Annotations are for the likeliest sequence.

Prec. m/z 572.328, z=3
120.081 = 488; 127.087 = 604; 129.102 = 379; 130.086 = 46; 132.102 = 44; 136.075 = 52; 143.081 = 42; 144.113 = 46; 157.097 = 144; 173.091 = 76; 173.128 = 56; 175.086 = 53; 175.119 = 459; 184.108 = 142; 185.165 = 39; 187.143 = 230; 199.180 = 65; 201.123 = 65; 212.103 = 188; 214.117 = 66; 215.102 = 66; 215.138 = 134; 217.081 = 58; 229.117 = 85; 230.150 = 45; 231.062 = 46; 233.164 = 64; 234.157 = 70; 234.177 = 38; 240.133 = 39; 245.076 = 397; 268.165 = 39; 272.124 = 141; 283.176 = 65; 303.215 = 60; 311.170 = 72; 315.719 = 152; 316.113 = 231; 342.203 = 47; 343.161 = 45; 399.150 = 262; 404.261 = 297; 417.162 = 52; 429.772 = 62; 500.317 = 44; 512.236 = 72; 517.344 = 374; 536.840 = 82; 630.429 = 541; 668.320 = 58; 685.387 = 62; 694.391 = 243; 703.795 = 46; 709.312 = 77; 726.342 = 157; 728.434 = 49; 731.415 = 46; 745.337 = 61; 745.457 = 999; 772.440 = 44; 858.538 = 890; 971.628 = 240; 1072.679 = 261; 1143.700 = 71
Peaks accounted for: {"int GV-28": 129.10, "a1": 144.11, "int GV": 157.10, "int AT": 173.09, "y1": 175.12, "int TI-28": 187.14, "int ID-28": 201.12, "b2-17": 212.10, "int VD": 215.10, "int TI": 215.14, "int DE-28": 217.08, "int ID": 229.12, "int TK": 230.15, "int DE": 245.08, "int GVD": 272.12, "y2": 303.22, "b3-17": 311.17, "y5^2+": 315.72, "int DEA": 316.11, "int IID": 342.20, "y3": 404.26, "int DEAT": 417.16, "y7^2+": 429.77, "y4-17": 500.32, "y4": 517.34, "y9^2+": 536.84, "y5": 630.43, "y12-18^2+": 685.39, "y12^2+": 694.39, "b7-18": 726.34, "y6-17": 728.43, "y6": 745.46, "y14^2+": 772.44, "y7": 858.54, "y8": 971.63, "y9": 1072.68, "y10": 1143.70}
Best match: [Carbamyl]-KGVDEATIIDILTKR
ID confidence: 99%
Alternatives: none in contention
Mods: carbamylation on the N-terminus | Calculated mass: 1713.9625 Da | Cleavages seen: 12 of 14 | Organism: Homo sapiens | Residues the ladder does not order: G2-V3, D4-E5

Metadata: Source species: Homo sapiens. Which fragmentation method? HCD.